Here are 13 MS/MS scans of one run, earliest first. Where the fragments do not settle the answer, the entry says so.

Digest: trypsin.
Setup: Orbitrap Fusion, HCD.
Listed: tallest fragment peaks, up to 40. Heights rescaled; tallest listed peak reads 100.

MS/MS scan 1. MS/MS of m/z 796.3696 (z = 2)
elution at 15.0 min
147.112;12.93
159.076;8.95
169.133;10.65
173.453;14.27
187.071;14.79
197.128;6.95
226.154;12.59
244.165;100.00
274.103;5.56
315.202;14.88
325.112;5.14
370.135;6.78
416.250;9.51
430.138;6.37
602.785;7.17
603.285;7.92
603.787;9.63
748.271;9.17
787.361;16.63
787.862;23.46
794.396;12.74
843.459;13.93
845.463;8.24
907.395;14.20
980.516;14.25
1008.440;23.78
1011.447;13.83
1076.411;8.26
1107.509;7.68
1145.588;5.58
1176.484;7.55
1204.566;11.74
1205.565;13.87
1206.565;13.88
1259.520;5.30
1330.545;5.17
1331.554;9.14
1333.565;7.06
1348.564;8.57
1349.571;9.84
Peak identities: y1 (147.11), y2 (244.17), y3 (315.20), y4 (416.25), y9 (843.46), y10 (980.52), b2 (187.07), b6 (748.27), b10 (1076.41), y2-H2O (226.15), b4-H2O (430.14), a2 (159.08)
Peptide: EGC(cam)TYHGDGVVTAPK via the M+1 peak
Certainty: confident
Competing matches: nothing close

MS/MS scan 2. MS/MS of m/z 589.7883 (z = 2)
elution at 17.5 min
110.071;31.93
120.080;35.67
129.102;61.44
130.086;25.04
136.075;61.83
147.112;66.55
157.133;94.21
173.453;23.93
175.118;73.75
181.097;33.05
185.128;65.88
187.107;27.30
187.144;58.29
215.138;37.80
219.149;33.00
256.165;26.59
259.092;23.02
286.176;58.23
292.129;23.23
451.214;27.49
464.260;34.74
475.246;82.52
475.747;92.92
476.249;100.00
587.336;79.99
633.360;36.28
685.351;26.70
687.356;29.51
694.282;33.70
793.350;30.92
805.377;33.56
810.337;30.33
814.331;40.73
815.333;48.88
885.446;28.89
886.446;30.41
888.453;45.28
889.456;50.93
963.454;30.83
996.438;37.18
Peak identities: y1 (147.11), y5 (633.36), y7 (885.45), b2 (292.13), y1-H2O (129.10), y1-NH3 (130.09), Imm-H (110.07), Imm-F (120.08), Imm-Y (136.08), y7 M+1 (886.45)
Peptide: YQHDPEFIK via the M+2 peak
Certainty: tentative
Competing matches: nothing close

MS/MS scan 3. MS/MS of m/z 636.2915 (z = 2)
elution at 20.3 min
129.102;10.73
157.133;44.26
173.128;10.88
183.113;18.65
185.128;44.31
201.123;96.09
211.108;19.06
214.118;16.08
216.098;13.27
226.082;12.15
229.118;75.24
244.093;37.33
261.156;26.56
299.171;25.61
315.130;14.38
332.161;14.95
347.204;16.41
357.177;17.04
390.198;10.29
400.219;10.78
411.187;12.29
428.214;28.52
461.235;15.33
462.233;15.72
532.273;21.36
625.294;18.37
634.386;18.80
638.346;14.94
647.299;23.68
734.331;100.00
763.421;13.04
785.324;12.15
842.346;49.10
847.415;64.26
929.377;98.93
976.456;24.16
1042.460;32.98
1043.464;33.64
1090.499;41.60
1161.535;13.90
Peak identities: y3 (347.20), y4 (462.23), y5 (625.29), y6 (785.32), y7 (842.35), y8 (929.38), y9 (1042.46), b2 (229.12), b2-H2O (211.11), a2 (201.12), y9 M+1 (1043.46)
Peptide: EVISGC(cam)YDATR via the M+1 peak
Certainty: confident
Competing matches: nothing close

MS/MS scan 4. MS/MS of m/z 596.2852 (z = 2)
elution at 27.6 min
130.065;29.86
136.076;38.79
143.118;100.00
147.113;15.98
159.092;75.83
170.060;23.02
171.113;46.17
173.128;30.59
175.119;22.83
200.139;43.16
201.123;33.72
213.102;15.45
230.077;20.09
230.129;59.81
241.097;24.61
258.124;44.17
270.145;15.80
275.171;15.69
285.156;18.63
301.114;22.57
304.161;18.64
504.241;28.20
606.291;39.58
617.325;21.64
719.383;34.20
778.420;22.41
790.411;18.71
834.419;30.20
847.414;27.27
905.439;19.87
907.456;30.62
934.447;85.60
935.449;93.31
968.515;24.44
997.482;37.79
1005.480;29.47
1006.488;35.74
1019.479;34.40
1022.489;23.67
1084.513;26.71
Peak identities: y1 (175.12), y2 (304.16), y4 (504.24), y5 (617.33), y7 (847.41), y8 (934.45), y9 (1005.48), b2 (258.12), a2 (230.13), Imm-W (159.09), y8 M+1 (935.45), y9 M+1 (1006.49)
Peptide: WASTELAEER
Certainty: confident
Competing matches: nothing close
Peptide ends: one end was not made by the enzyme

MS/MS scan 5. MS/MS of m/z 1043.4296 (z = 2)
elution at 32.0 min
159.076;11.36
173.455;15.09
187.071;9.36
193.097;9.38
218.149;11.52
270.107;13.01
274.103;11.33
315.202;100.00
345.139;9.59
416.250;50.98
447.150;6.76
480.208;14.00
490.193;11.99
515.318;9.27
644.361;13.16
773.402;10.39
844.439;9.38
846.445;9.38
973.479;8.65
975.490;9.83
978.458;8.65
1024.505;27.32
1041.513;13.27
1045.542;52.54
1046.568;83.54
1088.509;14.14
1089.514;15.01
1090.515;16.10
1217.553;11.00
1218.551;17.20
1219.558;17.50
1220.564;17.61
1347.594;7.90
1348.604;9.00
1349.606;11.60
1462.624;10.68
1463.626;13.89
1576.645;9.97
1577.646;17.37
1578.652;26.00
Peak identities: y2 (218.15), y3 (315.20), y4 (416.25), y5 (515.32), y6 (644.36), y7 (773.40), y8 (844.44), y9 (973.48), y10 (1088.51), y11 (1217.55), y14 (1576.65), b2 (159.08), b4 (345.14), b3-H2O (270.11), b5-H2O (490.19), int(SEG) (274.10), y10 M+1 (1089.51), y10 M+2 (1090.52), y11 M+1 (1218.55), y11 M+2 (1219.56), y11 M+3 (1220.56), y14 M+1 (1577.65), y14 M+2 (1578.65)
Peptide: ASEGYDDEEDEAEEVTPAK via the M+2 peak
Certainty: confident
Competing matches: nothing close

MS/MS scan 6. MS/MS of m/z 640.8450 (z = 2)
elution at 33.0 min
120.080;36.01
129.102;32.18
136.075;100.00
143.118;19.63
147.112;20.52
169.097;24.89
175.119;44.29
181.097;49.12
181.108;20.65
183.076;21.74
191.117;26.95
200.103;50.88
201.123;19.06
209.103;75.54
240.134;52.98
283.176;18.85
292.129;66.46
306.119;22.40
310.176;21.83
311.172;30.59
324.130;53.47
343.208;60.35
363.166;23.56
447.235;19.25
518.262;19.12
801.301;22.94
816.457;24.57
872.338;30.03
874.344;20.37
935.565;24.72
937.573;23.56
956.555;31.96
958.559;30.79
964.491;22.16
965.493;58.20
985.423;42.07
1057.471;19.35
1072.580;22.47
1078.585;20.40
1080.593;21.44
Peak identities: y1 (147.11), y2 (310.18), y3 (447.24), y8 (956.56), b2 (209.10), b3 (324.13), y1-H2O (129.10), b3-H2O (306.12), a2 (181.11), Imm-Y (136.08)
Peptide: HADPLSLVHYK via the M+1 peak
Certainty: confident
Competing matches: nothing close

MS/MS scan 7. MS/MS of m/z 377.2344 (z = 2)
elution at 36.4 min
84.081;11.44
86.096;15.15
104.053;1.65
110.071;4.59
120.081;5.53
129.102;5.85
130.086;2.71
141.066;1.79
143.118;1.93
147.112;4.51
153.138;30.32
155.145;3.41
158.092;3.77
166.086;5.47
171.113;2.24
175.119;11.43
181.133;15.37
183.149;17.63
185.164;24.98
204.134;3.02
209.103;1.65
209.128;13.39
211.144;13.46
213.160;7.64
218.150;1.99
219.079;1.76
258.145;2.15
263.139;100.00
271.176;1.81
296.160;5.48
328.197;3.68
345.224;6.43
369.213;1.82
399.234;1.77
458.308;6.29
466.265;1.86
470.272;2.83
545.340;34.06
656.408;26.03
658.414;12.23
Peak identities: y1 (175.12), y6 (656.41), b4 (369.21), b5 (466.27), y1-NH3 (158.09), y2-NH3 (271.18), a2 (171.11), Imm-L/I (86.10)
Peptide: PTLGPLR
Certainty: tentative
Competing matches: PAAKPAAK, doubtful; TPGIPLR, doubtful

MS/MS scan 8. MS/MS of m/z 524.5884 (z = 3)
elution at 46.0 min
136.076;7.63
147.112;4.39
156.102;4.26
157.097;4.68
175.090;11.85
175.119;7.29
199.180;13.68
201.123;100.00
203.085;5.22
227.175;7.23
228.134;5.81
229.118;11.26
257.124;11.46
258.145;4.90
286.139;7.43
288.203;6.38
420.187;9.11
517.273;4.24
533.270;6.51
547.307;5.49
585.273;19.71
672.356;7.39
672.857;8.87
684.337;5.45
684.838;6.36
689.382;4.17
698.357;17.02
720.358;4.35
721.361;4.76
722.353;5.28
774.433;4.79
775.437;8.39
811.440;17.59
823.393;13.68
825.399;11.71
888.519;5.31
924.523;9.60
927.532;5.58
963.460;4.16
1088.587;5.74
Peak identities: y1 (175.12), y6 (825.40), b2 (203.09), a2 (175.09)
Peptide: MASVAFHNFNQFR via the M+3 peak
Certainty: tentative
Competing matches: nothing close

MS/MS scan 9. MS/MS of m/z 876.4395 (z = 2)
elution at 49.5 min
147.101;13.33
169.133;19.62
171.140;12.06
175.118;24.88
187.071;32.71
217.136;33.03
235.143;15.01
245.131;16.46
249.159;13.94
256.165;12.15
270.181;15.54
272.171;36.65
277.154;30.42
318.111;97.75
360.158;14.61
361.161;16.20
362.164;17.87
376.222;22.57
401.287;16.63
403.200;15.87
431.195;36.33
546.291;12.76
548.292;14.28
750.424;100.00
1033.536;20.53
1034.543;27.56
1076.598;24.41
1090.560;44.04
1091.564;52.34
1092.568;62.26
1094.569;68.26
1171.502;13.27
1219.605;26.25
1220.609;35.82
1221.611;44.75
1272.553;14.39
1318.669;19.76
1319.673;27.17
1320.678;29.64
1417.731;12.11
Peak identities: y1 (175.12), y3 (401.29), y6 (750.42), y9 (1033.54), y10 (1090.56), y11 (1219.61), y12 (1318.67), b2 (187.07), b3 (318.11), b4 (431.20), a4 (403.20), y9 M+1 (1034.54), y10 M+1 (1091.56), y10 M+2 (1092.57), y11 M+1 (1220.61), y11 M+2 (1221.61), y12 M+1 (1319.67), y12 M+2 (1320.68)
Peptide: GEMIVEGPADPHDILR via the M+3 peak
Certainty: confident
Competing matches: nothing close

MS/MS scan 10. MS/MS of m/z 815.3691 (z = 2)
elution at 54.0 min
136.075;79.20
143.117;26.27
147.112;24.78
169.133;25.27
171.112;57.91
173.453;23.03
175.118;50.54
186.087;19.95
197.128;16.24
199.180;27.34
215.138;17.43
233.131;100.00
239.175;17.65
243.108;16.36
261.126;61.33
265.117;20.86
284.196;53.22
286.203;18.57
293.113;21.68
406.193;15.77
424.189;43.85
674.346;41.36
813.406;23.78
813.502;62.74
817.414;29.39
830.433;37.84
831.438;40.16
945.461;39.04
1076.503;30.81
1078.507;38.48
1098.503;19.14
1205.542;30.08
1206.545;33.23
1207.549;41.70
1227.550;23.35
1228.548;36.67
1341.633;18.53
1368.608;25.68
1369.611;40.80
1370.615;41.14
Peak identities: y1 (175.12), y6 (674.35), y8 (830.43), y9 (945.46), y10 (1076.50), y11 (1205.54), y12 (1368.61), b2 (261.13), b3 (424.19), y8-NH3 (813.41), b2-CH4SO (197.13), a2 (233.13), int(YE-CO) (265.12), int(YE) (293.11), Imm-Y (136.08), y8 M+1 (831.44), y11 M+1 (1206.55), y11 M+2 (1207.55), y12 M+1 (1369.61), y12 M+2 (1370.62)
Peptide: M(ox)LYEMDGVGEELAR via the M+1 peak
Certainty: confident
Competing matches: nothing close

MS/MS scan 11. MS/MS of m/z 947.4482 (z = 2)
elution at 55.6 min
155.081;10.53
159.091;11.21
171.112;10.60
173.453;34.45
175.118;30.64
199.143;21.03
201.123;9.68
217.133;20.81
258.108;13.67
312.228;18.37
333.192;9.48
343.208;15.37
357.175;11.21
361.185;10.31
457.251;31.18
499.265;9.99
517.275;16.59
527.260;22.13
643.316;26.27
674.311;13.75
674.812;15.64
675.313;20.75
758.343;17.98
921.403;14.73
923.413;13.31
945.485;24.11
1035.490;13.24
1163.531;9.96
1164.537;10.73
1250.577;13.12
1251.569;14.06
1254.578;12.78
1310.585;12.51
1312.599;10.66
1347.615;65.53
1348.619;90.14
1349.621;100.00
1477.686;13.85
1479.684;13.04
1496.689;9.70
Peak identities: y1 (175.12), y3 (343.21), y4 (457.25), y6 (643.32), y7 (758.34), y8 (921.40), y10 (1163.53), y12 (1347.62), y12^2+ (674.31), b6-H2O (527.26), y12^2+ M+1 (674.81), y12^2+ M+2 (675.31), y10 M+1 (1164.54), y12 M+1 (1348.62), y12 M+2 (1349.62)
Peptide: VGSGPFPSELYDADNPAR via the M+2 peak
Certainty: confident
Competing matches: nothing close

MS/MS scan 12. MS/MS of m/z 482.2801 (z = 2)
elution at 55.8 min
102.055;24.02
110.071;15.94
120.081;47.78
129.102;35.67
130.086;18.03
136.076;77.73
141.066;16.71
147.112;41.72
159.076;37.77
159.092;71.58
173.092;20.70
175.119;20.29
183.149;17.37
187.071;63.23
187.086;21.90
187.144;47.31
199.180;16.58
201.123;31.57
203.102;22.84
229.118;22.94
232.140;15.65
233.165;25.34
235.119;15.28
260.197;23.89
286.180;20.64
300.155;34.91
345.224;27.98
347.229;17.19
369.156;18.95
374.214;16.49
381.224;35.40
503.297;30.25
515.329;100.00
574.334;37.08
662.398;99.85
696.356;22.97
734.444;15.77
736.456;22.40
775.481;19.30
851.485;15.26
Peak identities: y1 (175.12), y2 (232.14), y3 (345.22), y5 (515.33), y6 (662.40), y7 (775.48), b2 (187.07), b3 (300.16), a2 (159.08), Imm-E (102.06), Imm-F (120.08)
Peptide: GEIFGIIGR via the M+2 peak
Certainty: confident
Competing matches: nothing close

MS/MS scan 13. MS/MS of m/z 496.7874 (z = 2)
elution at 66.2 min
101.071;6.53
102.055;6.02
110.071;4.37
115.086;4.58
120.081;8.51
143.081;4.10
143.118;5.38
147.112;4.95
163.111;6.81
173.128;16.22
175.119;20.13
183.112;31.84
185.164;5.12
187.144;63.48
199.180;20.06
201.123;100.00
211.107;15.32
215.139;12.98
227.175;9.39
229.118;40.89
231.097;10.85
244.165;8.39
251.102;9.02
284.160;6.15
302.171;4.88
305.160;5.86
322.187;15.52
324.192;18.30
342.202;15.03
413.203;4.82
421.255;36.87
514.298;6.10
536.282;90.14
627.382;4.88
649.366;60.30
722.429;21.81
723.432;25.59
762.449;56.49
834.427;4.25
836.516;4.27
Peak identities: y1 (175.12), y2 (322.19), y5 (649.37), y6 (762.45), b2 (229.12), b3 (342.20), y2-NH3 (305.16), b2-H2O (211.11), b3-H2O (324.19), a2 (201.12), Imm-F (120.08)
Peptide: IDLVDIFR via the M+2 peak
Certainty: fairly confident
Competing matches: nothing close